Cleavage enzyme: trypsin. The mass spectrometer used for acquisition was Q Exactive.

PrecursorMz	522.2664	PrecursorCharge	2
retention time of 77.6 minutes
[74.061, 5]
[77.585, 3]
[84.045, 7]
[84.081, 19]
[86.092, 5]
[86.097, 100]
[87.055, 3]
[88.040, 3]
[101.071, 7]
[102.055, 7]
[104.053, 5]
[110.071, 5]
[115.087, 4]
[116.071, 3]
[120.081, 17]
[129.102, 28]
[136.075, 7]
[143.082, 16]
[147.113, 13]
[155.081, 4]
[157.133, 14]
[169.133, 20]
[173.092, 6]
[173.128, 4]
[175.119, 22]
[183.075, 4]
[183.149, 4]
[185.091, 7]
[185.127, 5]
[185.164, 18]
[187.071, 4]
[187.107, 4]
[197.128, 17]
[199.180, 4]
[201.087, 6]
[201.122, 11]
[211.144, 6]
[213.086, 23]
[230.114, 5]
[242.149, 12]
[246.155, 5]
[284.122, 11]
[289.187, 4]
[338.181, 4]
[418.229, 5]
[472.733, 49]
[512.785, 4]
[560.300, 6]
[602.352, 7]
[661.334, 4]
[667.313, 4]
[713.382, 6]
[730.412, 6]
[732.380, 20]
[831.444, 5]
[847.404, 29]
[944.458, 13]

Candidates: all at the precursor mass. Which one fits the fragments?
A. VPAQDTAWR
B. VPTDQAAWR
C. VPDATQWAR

Answer: C
The number of matched b and y ions is 5 for A, 5 for B and 9 for C.

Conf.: almost certain
Fragment assignments:
472.733: y8++
847.404: y7
175.119: y1
169.133: a2
732.380: y6
197.128: b2
944.458: y8
284.122: int. PDA
84.045: Q-NH3 immonium
101.071: Q immonium
560.300: y4
74.061: T immonium
246.155: y2
661.334: y5
88.040: D immonium